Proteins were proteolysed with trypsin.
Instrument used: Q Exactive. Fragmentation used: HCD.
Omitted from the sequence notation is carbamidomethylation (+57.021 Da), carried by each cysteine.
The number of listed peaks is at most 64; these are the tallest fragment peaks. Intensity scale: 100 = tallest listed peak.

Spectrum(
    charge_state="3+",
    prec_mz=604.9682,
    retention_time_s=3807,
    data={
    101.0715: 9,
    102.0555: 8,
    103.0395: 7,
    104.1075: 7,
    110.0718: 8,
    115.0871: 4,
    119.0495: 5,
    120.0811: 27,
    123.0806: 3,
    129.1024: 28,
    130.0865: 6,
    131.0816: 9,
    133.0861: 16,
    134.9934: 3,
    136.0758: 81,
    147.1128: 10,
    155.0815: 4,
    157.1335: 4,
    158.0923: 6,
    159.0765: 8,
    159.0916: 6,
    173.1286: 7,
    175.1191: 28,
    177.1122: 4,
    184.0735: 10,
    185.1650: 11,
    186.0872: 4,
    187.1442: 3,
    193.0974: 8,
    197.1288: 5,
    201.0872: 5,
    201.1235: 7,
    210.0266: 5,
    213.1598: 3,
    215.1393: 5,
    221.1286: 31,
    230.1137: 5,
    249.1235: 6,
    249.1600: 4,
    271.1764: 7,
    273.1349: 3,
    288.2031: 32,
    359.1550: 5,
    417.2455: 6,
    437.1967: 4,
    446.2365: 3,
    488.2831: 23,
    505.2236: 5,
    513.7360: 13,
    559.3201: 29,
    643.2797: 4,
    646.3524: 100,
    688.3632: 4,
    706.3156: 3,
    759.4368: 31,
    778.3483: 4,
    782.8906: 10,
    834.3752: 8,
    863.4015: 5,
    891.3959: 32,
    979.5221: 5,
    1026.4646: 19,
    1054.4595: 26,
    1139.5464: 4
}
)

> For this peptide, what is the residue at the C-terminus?
That is arginine (R).

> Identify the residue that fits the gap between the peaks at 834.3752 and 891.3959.
The distance between the peaks is 57.0207, which fits the residue mass of glycine (G), 57.0215.

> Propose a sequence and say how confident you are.
TFDREGQGYISAAELR
Assignment confidence: secure

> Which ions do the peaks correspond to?
101.07 = immonium Q, 102.06 = immonium E, 120.08 = immonium F, 131.08 = SA-CO internal, 136.08 = immonium Y, 158.09 = y1-NH3, 159.08 = SA internal, 173.13 = IS-CO internal, 175.12 = y1, 186.09 = GQ internal, 201.09 = AE internal, 201.12 = IS internal, 221.13 = a2, 230.11 = SAA internal, 249.12 = b2, 271.18 = y2-NH3, 288.20 = y2, 359.16 = SAAE internal, 417.25 = y3, 437.20 = b8-H2O++, 488.28 = y4, 559.32 = y5, 646.35 = y6, 706.32 = b6, 759.44 = y7, 782.89 = y14++, 834.38 = b7, 863.40 = a8, 891.40 = b8, 979.52 = y9, 1026.46 = a9, 1054.46 = b9